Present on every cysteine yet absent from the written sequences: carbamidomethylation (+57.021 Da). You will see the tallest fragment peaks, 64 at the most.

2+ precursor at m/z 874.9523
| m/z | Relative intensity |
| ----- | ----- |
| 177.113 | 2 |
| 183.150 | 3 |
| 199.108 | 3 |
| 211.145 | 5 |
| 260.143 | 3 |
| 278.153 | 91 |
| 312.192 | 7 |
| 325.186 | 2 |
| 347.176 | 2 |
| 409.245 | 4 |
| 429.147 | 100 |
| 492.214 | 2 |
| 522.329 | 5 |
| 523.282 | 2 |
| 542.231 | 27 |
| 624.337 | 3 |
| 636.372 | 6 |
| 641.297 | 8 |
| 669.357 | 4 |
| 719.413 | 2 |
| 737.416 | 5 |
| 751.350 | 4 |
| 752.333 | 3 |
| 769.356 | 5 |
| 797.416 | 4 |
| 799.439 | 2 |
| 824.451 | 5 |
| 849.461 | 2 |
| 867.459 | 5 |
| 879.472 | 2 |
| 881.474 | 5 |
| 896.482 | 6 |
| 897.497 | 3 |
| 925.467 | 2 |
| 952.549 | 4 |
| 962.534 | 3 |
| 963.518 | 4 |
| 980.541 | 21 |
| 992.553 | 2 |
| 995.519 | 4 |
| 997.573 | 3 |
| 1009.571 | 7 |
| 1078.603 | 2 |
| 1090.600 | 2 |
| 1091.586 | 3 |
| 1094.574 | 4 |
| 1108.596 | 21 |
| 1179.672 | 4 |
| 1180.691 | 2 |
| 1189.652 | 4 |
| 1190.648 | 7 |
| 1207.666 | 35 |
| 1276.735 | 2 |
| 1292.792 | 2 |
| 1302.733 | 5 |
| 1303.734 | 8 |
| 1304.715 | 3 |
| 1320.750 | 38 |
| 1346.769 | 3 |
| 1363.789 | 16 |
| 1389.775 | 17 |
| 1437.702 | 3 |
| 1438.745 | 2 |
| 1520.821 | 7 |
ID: no confident match

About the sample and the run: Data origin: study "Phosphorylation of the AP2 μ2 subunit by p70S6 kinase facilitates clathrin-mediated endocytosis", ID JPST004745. Taxonomy: Rattus rattus. Experimental condition: treatment: vehicle (DMSO). Enzyme: trypsin. MS instrument: LTQ Orbitrap Elite | fragmentation: HCD.